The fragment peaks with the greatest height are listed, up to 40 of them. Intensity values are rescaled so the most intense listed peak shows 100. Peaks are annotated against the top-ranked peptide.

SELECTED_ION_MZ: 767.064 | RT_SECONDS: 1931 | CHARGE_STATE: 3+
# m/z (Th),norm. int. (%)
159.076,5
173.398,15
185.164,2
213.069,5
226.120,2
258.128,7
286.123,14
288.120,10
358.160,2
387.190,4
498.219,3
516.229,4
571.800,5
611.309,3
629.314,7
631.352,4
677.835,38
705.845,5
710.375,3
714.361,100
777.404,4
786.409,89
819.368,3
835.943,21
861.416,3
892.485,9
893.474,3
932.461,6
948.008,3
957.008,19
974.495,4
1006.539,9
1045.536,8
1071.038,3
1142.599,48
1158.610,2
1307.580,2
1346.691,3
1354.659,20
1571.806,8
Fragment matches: y6 631.352, y8 861.416, y9 974.495, y10 1045.536, y11 1158.610, y13 1346.691, y15 1571.806, y15 2+ 786.409, y16 2+ 835.943, y17 2+ 892.485, y18 2+ 957.008, y19 2+ 1006.539, b2 159.076, b3 288.120, b4 387.190, b5 516.229, b6 629.314, y15-H2O 2+ 777.404, y18-H2O 2+ 948.008, b5-H2O 498.219, b6-H2O 611.309, b7-H2O 710.375, internal PQ 226.120, internal EVE 358.160
Best match: SAEVELVPQSTLAIDDAGEARK
Estimated confidence: confident
Also possible: none close
Mods: none
Chemical formula: C97H163N27O37
Calculated monoisotopic mass: 2298.1703 Da
Matched intensity: 45%
Protein match: Probable transcriptional regulatory protein FEAC_02710 (FEAC_02710, A0A0D8FY58)
Taxon: Ferrimicrobium acidiphilum
Order taken from the database: S1-A2, P8-Q9, S10-T11, A17-K22

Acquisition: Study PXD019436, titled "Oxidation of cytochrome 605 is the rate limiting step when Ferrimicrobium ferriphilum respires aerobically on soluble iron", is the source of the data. Source organism: Ferrimicrobium acidiphilum DSM 19497. Sample conditions: run type: fraction series; strain: DSM 19497; material: cells; fraction: basic reverse phase fraction 06. Protease: trypsin. Spectra were acquired by HCD fragmentation; the instrument was Orbitrap Fusion.